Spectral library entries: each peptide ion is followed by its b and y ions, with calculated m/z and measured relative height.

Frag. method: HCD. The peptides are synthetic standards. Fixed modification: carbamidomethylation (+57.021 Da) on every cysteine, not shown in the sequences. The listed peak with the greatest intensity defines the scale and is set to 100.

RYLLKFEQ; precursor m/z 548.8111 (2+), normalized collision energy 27
674.435[100] (b5)
147.076[91] (y1)
950.546[82] (b7)
475.777[80] (b7^2)
546.340[74] (b4)
821.503[62] (b6)
276.119[22] (y2)
423.187[19] (y3)
551.282[19] (y4)
411.255[18] (b6^2)
433.256[14] (b3)
664.366[7] (y5)
940.514[6] (y7)
320.172[4] (b2)
777.451[3] (y6)

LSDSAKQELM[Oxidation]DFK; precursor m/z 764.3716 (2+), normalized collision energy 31
294.181[100] (y2)
707.830[39] (y12^2)
147.113[32] (y1)
926.429[28] (y7)
1054.524[25] (y8)
664.314[23] (y11^2)
1234.562[23] (b11)
409.208[21] (y3)
606.800[21] (y10^2)
669.328[18] (y5)
730.373[18] (b7)
201.123[16] (b2)
474.219[16] (b5)
798.370[16] (y6)
859.416[16] (b8)
556.244[14] (y4)
972.500[14] (b9)
403.182[12] (b4)
316.150[11] (b3)
617.785[9] (b11^2)
602.314[7] (b6)
1125.561[7] (y9)
527.766[5] (y8^2)
1119.535[5] (b10)
1212.593[5] (y10)
1327.620[5] (y11)
1381.630[5] (b12)
563.284[2] (y9^2)

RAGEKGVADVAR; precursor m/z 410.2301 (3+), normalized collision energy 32
531.289[100] (y5)
345.224[52] (y3)
460.251[41] (y4)
175.119[39] (y1)
414.210[37] (b4)
687.378[32] (y7)
542.305[29] (b5)
599.326[29] (b6)
300.167[17] (b6^2)
630.357[13] (y6)
285.167[11] (b3)
246.156[10] (y2)
349.701[7] (b7^2)
442.733[4] (b9^2)
228.146[3] (b2)
385.219[3] (b8^2)
271.656[2] (b5^2)

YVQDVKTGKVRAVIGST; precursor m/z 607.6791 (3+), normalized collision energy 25
779.949[100] (y15^2)
851.486[44] (b16^2)
120.066[38] (y1)
263.139[33] (b2)
807.970[29] (b15^2)
779.459[22] (b14^2)
715.920[18] (y14^2)
722.917[15] (b13^2)
207.098[14] (y2)
829.483[11] (y16^2)
658.406[8] (y13^2)
391.198[5] (b3)
506.225[5] (b4)
608.872[5] (y12^2)
377.203[3] (y4)
605.293[3] (b5)
264.119[2] (y3)
544.825[2] (y11^2)
673.383[2] (b12^2)
703.410[2] (y7)
802.478[2] (y8)
637.864[1] (b11^2)
1088.642[1] (y11)

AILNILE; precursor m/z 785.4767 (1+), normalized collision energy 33
412.255[100] (b4)
525.340[47] (b5)
185.128[44] (b2)
298.213[36] (b3)
261.145[15] (y2)
374.229[3] (y3)
638.424[3] (b6)
148.060[2] (y1)
601.356[2] (y5)

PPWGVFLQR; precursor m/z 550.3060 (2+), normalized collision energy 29
501.780[100] (y8^2)
719.420[58] (y6)
905.499[45] (y7)
1002.552[42] (y8)
563.330[18] (y4)
175.119[13] (y1)
662.398[8] (y5)
453.253[7] (y7^2)
195.113[5] (b2)
537.282[5] (b5)
381.192[4] (b3)
416.262[4] (y3)
797.434[4] (b7)
684.350[3] (b6)
303.178[2] (y2)
438.214[2] (b4)

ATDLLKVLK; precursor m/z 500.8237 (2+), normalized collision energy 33
147.113[100] (y1)
828.555[94] (y7)
600.444[62] (y5)
465.305[55] (y8^2)
260.197[51] (y2)
173.092[43] (b2)
713.528[43] (y6)
487.360[37] (y4)
288.119[36] (b3)
359.265[27] (y3)
414.781[26] (y7^2)
741.451[22] (b7)
357.268[16] (y6^2)
401.203[14] (b4)
929.603[14] (y8)
514.287[11] (b5)
854.535[7] (b8)
642.382[4] (b6)

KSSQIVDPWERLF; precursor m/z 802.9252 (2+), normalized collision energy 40
847.446[100] (y6)
435.271[11] (y3)
1061.542[5] (y8)
216.134[3] (b2)
750.393[3] (y5)
962.473[3] (y7)
1174.625[3] (y9)
166.086[2] (y1)
303.166[2] (b3)
564.314[2] (y4)
758.404[2] (b7)
1476.748[2] (y12)
431.225[1] (b4)
544.309[1] (b5)
1389.716[1] (y11)

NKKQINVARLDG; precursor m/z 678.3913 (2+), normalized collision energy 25
985.543[100] (y9)
640.875[91] (b11^2)
1113.637[59] (y10)
557.322[55] (y10^2)
744.400[52] (y7)
243.145[50] (b2)
857.484[39] (y8)
531.289[32] (y5)
371.240[29] (b3)
612.383[28] (b5)
621.370[27] (y11^2)
499.299[23] (b4)
526.820[17] (b9^2)
460.251[14] (y4)
583.362[13] (b10^2)
630.357[12] (y6)

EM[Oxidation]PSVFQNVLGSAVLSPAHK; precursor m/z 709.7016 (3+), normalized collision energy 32
966.537[100] (y10)
1079.621[67] (y11)
452.262[60] (y4)
539.294[49] (y5)
926.010[49] (y18^2)
652.378[48] (y6)
277.085[37] (b2)
751.446[35] (y7)
909.515[22] (y9)
822.483[20] (y8)
949.408[19] (b8)
284.172[18] (y2)
540.314[18] (y11^2)
707.307[13] (b6)
147.113[12] (y1)
835.365[11] (b7)
560.238[10] (b5)
1048.477[10] (b9)
1292.732[10] (y13)
1178.689[8] (y12)
455.261[7] (y9^2)
784.433[7] (y15^2)
833.967[4] (y16^2)
1420.791[4] (y14)
1567.859[4] (y15)
355.209[3] (y3)

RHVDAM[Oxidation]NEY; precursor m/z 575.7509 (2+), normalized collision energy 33
363.671[100] (b6^2)
726.335[92] (b6)
508.263[91] (b4)
579.300[85] (b5)
420.693[74] (b7^2)
393.236[60] (b3)
840.378[51] (b7)
290.154[47] (b5^2)
485.214[42] (b8^2)
182.081[38] (y1)
294.167[26] (b2)
969.421[19] (b8)
254.635[14] (b4^2)
425.167[5] (y3)
311.124[3] (y2)
572.202[2] (y4)